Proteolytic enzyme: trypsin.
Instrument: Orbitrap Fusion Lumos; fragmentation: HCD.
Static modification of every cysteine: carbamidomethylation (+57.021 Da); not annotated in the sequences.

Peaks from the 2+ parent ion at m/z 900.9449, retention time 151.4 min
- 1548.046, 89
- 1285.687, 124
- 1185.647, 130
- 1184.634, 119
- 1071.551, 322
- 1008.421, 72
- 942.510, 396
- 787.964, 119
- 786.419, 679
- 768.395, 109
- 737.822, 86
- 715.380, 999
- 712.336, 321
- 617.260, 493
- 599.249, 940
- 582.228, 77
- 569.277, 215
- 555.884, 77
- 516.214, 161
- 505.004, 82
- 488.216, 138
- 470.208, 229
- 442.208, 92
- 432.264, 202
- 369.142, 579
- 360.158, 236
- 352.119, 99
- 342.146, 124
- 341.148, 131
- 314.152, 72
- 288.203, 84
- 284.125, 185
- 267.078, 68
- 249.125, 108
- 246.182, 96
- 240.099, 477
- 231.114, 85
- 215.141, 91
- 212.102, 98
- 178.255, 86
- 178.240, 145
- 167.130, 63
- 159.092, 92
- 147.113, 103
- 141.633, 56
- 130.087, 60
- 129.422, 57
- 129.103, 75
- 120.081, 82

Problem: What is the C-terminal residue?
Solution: Lysine, symbol K.

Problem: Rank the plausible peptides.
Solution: (-17.03)-QQEFTIEGVAPGEWVK
ID confidence: 99%

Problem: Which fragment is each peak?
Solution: y6 = 715.380 | b5-H2O = 599.249 | y7 = 786.419 | b3 = 369.142 | b5 = 617.260 | b2 = 240.099 | y9 = 942.510 | y10 = 1071.551 | b6-H2O = 712.336 | int(PGEW) = 470.208 | int(PGEWV) = 569.277 | y3 = 432.264 | int(PGE) = 284.125 | b4 = 516.214 | a4 = 488.216 | a3 = 341.148 | y11 M+1 = 1185.647 | y12 = 1285.687 | y11 = 1184.634 | int(FT) = 249.125 | y1 = 147.113 | b3-NH3 = 352.119 | a2 = 212.102 | y2 = 246.182 | immonium W = 159.092 | int(TI) = 215.141 | int(FT-H2O) = 231.114 | immonium F = 120.081 | y1-H2O = 129.103 | y1-NH3 = 130.087

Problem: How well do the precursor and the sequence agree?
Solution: Computed m/z 900.9438, giving +1.2 ppm error.

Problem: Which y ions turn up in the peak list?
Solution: y1, y2, y3, y6, y7, y9, y10, y11 and y12.

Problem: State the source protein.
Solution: Puromycin-sensitive aminopeptidase (pam-1, Q4TT88), residues 589 to 604.

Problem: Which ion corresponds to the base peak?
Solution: m/z 715.380: y6, the last 6 residues (PGEWVK), charge 1+.